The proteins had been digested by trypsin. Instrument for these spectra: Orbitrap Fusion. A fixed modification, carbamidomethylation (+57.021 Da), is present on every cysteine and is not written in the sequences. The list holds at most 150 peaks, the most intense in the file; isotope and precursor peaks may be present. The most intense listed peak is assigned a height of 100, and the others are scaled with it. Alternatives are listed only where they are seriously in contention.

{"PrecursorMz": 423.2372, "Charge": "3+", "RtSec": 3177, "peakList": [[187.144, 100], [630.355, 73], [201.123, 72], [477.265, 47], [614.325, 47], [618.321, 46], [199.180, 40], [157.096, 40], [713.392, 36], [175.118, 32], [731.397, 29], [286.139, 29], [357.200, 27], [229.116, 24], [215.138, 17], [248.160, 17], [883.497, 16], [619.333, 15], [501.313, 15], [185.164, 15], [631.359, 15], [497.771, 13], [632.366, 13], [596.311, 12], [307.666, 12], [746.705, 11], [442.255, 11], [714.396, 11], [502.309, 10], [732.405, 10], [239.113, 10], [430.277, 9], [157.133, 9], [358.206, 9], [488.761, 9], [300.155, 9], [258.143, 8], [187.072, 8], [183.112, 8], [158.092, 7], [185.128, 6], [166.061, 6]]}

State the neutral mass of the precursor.
That works out to 1266.690 Da: (m/z − 1.00728) × 3.

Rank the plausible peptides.
GVVEGIVHTQTK
P(correct): 99%

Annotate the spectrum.
  157.10 b2
  248.16 y2
  286.14 int VEG
  300.16 int EGI
  307.67 y5++
  357.20 y6++
  358.21 y3-H2O
  442.26 y8++
  477.27 y4
  497.77 y9-H2O++
  596.31 y5-H2O
  614.33 y5
  713.39 y6
  714.40 y6 iso1
  883.50 y8